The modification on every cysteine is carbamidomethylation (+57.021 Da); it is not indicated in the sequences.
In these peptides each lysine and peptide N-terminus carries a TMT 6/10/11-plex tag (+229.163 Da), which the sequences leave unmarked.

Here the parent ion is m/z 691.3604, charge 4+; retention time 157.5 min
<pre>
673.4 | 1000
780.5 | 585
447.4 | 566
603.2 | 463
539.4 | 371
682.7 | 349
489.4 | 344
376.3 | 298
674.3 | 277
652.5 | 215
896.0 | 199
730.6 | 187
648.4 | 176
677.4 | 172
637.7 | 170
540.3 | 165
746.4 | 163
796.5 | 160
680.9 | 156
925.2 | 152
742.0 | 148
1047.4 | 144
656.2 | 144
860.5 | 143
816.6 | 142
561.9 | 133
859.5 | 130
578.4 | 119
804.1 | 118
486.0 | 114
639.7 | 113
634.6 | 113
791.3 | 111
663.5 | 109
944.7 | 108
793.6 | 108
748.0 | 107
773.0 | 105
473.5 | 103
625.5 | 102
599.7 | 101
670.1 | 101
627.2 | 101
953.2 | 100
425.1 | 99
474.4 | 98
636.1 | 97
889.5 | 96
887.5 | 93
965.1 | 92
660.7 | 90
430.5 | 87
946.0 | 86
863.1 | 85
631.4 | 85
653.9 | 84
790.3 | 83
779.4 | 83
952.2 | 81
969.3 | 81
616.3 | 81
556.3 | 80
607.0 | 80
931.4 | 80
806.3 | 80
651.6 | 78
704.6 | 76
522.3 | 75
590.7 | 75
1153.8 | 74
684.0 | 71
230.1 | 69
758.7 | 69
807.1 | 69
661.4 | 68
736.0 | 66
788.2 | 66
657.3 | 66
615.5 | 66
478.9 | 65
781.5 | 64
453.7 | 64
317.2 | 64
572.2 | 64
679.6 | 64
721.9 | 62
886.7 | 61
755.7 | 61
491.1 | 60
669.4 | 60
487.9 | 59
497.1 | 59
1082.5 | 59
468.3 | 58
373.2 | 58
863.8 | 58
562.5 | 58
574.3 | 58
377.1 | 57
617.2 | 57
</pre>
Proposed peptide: TVANMLIDDTSSEIFDELYK
Confidence: 99%
PTMs: only the fixed ones; Elemental formula: C117[13C]8H198N24[15N]2O41S; Calculated mass: 2761.4138 Da; Precursor error: -0.5 ppm; Bond coverage: 9 of 19; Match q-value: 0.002; Organism: Homo sapiens; Order taken from the database: T1-N4, D8-E13, F15-E17
Peak assignments: [(376.3, "y1"), (539.4, "y2"), (652.5, "y3"), (896.0, "y13++"), (615.5, "b4"), (746.4, "b5"), (859.5, "b6"), (804.1, "b13++"), (860.5, "b14++"), (730.6, "y10++ or b12-H2O++"), (540.3, "y2 iso1")]

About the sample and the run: The analysed material came from Homo sapiens. Recorded for this sample: fraction: 5. Protease: trypsin. Measured on Orbitrap Fusion Lumos (CID). Low-resolution MS/MS; allow 0.5 m/z on fragment masses.